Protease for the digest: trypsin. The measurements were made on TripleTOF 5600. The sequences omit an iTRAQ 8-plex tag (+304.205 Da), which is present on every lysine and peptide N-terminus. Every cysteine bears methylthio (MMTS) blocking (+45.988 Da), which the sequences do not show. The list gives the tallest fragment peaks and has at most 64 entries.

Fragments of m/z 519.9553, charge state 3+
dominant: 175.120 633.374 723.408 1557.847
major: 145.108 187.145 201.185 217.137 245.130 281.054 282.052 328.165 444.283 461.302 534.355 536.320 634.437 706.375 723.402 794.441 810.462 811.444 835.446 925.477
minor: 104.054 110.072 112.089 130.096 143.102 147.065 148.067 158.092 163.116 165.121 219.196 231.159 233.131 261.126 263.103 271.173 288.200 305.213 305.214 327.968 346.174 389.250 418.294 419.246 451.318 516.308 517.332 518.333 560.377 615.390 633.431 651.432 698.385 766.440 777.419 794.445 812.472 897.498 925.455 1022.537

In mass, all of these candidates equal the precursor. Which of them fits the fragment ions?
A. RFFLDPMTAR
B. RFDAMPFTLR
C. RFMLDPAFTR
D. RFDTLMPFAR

RFDAMPFTLR, candidate B.

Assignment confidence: confident, 99%
Identified fragments:
1557.847,p
633.374,y5
723.408,b3
175.120,y1
706.375,b3-NH3
536.320,y4
925.477,b5
835.446,y7
328.165,int. PFT-H2O
346.174,int. PFT
231.159,b1++
158.092,y1-NH3
794.445,b4
389.250,y3
104.054,Imm-M
271.173,y2-NH3
305.213,whole tag
777.419,b4-NH3
288.200,y2
1022.537,b6